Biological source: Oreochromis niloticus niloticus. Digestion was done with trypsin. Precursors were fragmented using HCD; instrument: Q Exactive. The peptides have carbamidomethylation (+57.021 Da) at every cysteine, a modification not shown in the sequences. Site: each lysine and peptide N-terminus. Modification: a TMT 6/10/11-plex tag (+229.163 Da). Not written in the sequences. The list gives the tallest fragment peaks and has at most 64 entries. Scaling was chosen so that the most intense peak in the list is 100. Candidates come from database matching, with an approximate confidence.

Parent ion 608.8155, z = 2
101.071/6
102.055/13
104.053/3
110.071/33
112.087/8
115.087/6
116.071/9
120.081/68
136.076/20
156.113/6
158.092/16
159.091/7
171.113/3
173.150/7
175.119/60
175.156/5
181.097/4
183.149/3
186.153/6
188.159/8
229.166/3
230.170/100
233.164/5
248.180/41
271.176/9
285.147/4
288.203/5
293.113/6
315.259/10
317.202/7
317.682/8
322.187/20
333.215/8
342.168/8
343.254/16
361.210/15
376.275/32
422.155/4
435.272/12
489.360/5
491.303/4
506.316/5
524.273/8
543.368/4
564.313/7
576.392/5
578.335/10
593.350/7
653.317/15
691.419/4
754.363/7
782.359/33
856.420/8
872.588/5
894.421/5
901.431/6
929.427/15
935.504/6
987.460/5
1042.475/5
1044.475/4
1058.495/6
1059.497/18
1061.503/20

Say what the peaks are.
175.119: y1
288.203: y2
435.272: y3
564.313: y4
856.420: y6
361.210: b1
524.273: b2
653.317: b3
782.359: b4
929.427: b5
158.092: y1-NH3
271.176: y2-NH3
333.215: a1
754.363: a4
901.431: a5
422.155: internal YEE
102.055: Imm-E
104.053: Imm-M
112.087: Imm-R-NH3
120.081: Imm-F
136.076: Imm-Y
230.170: cleaved tag

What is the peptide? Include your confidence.
MYEEFLR (99%)